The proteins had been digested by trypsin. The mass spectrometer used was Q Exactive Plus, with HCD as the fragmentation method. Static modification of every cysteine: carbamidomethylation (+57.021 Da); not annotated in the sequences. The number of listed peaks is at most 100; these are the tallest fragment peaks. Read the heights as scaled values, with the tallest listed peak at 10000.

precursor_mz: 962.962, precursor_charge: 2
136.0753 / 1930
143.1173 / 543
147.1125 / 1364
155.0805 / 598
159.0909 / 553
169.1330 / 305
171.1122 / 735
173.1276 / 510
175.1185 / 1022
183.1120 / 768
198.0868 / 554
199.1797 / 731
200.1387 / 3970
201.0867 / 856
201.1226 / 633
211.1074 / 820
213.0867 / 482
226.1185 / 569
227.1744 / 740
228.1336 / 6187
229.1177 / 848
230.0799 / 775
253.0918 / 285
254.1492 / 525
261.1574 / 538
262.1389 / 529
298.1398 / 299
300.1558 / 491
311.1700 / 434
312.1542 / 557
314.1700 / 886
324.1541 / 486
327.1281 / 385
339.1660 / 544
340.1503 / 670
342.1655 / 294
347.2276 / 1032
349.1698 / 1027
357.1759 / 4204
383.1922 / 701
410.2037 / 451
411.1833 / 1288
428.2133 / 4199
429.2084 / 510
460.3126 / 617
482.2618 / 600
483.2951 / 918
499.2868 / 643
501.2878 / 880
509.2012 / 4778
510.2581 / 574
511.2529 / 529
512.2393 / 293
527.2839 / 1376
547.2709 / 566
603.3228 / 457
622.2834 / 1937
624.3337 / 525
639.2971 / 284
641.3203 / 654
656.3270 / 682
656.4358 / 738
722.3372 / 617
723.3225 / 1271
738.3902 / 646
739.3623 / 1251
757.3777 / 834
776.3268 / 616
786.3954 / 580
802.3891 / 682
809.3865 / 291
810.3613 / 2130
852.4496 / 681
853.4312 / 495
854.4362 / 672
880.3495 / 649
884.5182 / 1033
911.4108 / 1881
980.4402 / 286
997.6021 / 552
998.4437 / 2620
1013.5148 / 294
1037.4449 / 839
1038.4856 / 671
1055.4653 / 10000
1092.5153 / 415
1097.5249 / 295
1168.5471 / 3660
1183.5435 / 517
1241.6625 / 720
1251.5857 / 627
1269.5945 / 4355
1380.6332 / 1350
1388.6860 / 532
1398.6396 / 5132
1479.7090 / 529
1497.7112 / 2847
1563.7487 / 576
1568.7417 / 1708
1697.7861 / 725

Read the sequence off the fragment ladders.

The precursor ion (m/z 962.962, charge 2+) has a neutral mass of 1923.909 Da.

y ladder from the C-terminus, baseline water + proton = 19.018:
y1 147.1125: +128.0947 = K
y2 262.1389: +115.0264 = D
y3 349.1698: +87.0309 = S
y4 509.2012: +160.0314 = C(+57.02)
y5 622.2834: +113.0822 = L/I
y7 810.3613: +188.0779 = tentatively G + M, or S + T, order unknown
y8 911.4108: +101.0495 = T
y9 998.4437: +87.0329 = S
y10 1055.4653: +57.0216 = G
y11 1168.5471: +113.0818 = L/I
y12 1269.5945: +101.0474 = T
y13 1398.6396: +129.0451 = E
y14 1497.7112: +99.0716 = V
y15 1568.7417: +71.0305 = A
y16 1697.7861: +129.0444 = E
Final y -> MH+: 227.13 = tentatively A + R, or L/I + N, or Q + V, order unknown

With a proton (1.007) as the starting point, the b ladder from the N-terminus reads:
b2 228.1336: +227.1263 = tentatively A + R, or L/I + N, or Q + V, order unknown
b3 357.1759: +129.0423 = E
b4 428.2133: +71.0374 = A
b5 527.2839: +99.0706 = V
b6 656.3270: +129.0431 = E
b7 757.3777: +101.0507 = T

What the steps support is {227.1263}EAVETLGST{188.0779}LCSDK; they leave the rest open. L is written for L/I.

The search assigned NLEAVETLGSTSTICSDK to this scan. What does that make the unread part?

227.1263 Da is NL, whose residues add up to 227.127.
188.0779 Da is ST, whose residues add up to 188.080.
The whole peptide comes to 1923.910 Da, against 1923.909 measured.

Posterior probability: 99%
Assignments:
m/z 143.1173: internal AV-28
m/z 147.1125: y_1
m/z 171.1122: internal AV
m/z 200.1387: a_2
m/z 201.0867: internal EA
m/z 201.1226: internal VE-28
m/z 211.1074: b_2-17
m/z 228.1336: b_2
m/z 229.1177: internal VE
m/z 262.1389: y_2
m/z 300.1558: internal EAV
m/z 314.1700: internal LEA
m/z 339.1660: b_3-18
m/z 340.1503: b_3-17
m/z 349.1698: y_3
m/z 357.1759: b_3
m/z 410.2037: b_4-18
m/z 411.1833: b_4-17
m/z 428.2133: b_4
m/z 499.2868: a_5
m/z 509.2012: y_4
m/z 510.2581: b_5-17
m/z 527.2839: b_5
m/z 622.2834: y_5
m/z 639.2971: b_6-17
m/z 656.3270: b_6
m/z 739.3623: b_7-18
m/z 757.3777: b_7
m/z 810.3613: y_7
m/z 852.4496: b_8-18
m/z 853.4312: b_8-17
m/z 911.4108: y_8
m/z 980.4402: y_9-18
m/z 998.4437: y_9
m/z 1037.4449: y_10-18
m/z 1055.4653: y_10
m/z 1168.5471: y_11
m/z 1251.5857: y_12-18
m/z 1269.5945: y_12
m/z 1380.6332: y_13-18
m/z 1398.6396: y_13
m/z 1479.7090: y_14-18
m/z 1497.7112: y_14
m/z 1568.7417: y_15
m/z 1697.7861: y_16